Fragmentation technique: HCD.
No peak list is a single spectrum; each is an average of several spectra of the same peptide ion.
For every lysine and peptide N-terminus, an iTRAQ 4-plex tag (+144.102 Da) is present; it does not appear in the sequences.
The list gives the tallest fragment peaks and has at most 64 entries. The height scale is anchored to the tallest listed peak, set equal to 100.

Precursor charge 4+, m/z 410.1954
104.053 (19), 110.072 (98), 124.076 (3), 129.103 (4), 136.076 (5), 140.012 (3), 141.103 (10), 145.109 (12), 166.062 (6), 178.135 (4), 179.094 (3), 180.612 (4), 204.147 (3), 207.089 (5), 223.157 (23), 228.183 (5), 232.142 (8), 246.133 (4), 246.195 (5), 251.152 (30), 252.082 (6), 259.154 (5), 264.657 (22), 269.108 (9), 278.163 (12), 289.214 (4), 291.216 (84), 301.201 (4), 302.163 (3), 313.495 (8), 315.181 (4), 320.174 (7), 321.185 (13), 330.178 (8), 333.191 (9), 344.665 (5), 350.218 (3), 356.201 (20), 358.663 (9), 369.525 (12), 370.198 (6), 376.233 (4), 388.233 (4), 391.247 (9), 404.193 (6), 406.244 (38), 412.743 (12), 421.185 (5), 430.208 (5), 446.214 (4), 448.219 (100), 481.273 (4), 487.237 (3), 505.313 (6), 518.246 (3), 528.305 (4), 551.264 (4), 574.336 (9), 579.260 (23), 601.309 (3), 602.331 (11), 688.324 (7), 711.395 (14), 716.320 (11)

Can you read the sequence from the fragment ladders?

The precursor at m/z 410.1954, charge 4+, has a neutral mass of 1636.752 Da.

y series, C-terminal residue first, counted from water plus a proton (19.018):
y1 291.216: +272.198 = K(+144.10)
y2 406.244: +115.028 = D
y3 505.313: +99.069 = V
Last y -> MH+ (whole peptide): 1132.45 = a gap that this step does not resolve

Beginning at a proton (1.007), read the b ions from the N-terminus:
b1 232.142: +231.135 = S with the terminal +144.10
b2 333.191: +101.049 = T
b3 448.219: +115.028 = D
b4 579.260: +131.041 = M
b5 716.320: +137.060 = H

The complement of y 505.313 lies 417.13 from b 716.320: a gap that this step does not resolve

These singly charged ions give only part of the sequence: STDMH[417.13]VDK.

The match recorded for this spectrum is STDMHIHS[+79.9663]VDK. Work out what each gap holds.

417.13 Da is IHS[+79.9663], whose residues add up to 417.141.
Calculated mass 1636.752 Da; observed 1636.752 Da.

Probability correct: 0.99
Assigned peaks:
immonium M	104.053
immonium H	110.072
tag ion	145.109
a1	204.147
int. HI-CO	223.157
b1	232.142
int. HI	251.152
int. MH	269.108
y1	291.216
b2-H2O	315.181
b2	333.191
y5-H3PO4^2+	356.201
b5^2+	358.663
y2-H2O	388.233
y2	406.244
y6-H3PO4^2+	412.743
b3-H2O	430.208
b3	448.219
y7-H3PO4^2+	481.273
y3	505.313
b8-H3PO4^2+	518.246
a4	551.264
y4-H3PO4	574.336
b4	579.260
a5	688.324
y5-H3PO4	711.395
b5	716.320